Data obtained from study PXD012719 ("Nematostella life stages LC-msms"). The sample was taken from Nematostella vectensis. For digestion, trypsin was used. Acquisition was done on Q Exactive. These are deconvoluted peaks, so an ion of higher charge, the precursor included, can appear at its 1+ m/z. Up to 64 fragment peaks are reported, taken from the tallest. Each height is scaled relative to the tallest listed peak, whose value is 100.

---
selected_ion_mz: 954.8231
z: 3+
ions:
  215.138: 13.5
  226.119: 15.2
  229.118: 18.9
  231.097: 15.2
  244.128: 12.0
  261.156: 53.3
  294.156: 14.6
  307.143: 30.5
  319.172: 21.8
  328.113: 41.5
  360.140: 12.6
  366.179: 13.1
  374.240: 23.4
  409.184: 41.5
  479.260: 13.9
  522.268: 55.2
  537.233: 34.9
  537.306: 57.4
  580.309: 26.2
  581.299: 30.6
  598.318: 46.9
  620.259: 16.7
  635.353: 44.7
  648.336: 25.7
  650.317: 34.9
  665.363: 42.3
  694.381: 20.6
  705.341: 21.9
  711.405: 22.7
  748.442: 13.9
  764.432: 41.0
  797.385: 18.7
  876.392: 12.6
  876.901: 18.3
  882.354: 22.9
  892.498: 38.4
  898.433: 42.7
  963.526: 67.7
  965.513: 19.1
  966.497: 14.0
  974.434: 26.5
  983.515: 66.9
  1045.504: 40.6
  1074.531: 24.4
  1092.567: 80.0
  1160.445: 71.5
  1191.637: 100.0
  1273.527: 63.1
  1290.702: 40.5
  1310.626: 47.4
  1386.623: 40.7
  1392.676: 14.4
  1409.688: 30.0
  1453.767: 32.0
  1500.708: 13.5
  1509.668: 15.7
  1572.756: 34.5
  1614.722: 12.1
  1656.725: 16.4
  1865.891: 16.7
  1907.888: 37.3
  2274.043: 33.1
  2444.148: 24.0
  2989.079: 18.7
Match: ELAANVISNAPDDVYVVEAQVQYLNK [confident]
Elemental formula: C127H200N32O43 | Calculated monoisotopic mass: 2861.4447 Da | Share of listed intensity explained: 50% | Bond coverage: 14 of 25 | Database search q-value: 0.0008 | Precursor neutral mass: 2861.447 Da | Residues whose order the peaks leave open: E1-V6, S8-A10, P11-D13, A19-Q20, N25-K26
Assigned peaks:
215.138  a(2)
229.118  VE internal
244.128  y(2)-NH3
261.156  y(2)
328.113  PDD internal
374.240  y(3)
537.306  y(4)
580.309  b(6)-H2O
581.299  b(6)-NH3
598.318  b(6)
648.336  y(5)-NH3
665.363  y(5)
694.381  b(7)-NH3
711.405  b(7)
764.432  y(6)
963.526  y(8)
965.513  b(10)-H2O
966.497  b(10)-NH3
983.515  b(10)
1092.567  y(9)
1191.637  y(10)
1290.702  y(11)
1310.626  b(13)
1392.676  b(14)-NH3
1409.688  b(14)
1453.767  y(12)
1572.756  b(15)